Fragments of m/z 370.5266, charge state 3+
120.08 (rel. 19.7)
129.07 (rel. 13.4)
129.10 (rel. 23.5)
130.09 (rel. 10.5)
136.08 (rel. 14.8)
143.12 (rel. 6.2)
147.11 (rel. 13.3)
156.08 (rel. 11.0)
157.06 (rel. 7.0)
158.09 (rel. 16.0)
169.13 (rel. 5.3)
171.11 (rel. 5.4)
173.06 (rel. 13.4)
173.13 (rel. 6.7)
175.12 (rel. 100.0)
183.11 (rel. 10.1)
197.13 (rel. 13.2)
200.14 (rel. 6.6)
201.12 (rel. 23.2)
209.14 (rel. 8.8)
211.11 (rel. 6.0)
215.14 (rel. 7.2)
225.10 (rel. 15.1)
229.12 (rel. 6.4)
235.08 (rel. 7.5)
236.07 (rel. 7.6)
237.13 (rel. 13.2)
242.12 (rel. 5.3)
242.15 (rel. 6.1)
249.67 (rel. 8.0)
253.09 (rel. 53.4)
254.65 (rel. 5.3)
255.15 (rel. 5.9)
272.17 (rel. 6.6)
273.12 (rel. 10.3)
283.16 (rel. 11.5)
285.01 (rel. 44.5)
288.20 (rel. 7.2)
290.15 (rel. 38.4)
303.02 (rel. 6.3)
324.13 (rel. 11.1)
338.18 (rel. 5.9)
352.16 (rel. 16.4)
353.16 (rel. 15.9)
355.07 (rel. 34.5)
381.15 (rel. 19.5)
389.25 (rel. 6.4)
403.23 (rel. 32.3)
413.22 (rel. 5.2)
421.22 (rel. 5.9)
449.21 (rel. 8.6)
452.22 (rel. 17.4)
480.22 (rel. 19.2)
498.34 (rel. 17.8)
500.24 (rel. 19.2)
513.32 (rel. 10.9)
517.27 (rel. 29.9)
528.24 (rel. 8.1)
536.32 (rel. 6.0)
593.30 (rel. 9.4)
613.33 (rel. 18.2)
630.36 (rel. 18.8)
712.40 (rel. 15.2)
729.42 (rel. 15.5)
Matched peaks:
* 175.12 = y1
* 290.15 = y2
* 403.23 = y3
* 517.27 = y4
* 630.36 = y5
* 729.42 = y6
* 129.07 = b2
* 381.15 = b4
* 480.22 = b5
* 593.30 = b6
* 158.09 = y1-NH3
* 273.12 = y2-NH3
* 500.24 = y4-NH3
* 613.33 = y5-NH3
* 712.40 = y6-NH3
* 353.16 = a4
* 452.22 = a5
* 324.13 = ADH internal
* 352.16 = DHV internal
Top candidate: GADHVLNLDR - 99%
Modifications: none; Elemental formula: C46H76N16O16; Explained intensity: 45%; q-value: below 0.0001; Organism: Mus musculus

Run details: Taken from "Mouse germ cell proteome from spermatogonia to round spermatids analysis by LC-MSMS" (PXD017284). organism=Mus musculus. The proteins underwent trypsin digestion. Fragmentation: HCD; instrument: Q Exactive HF.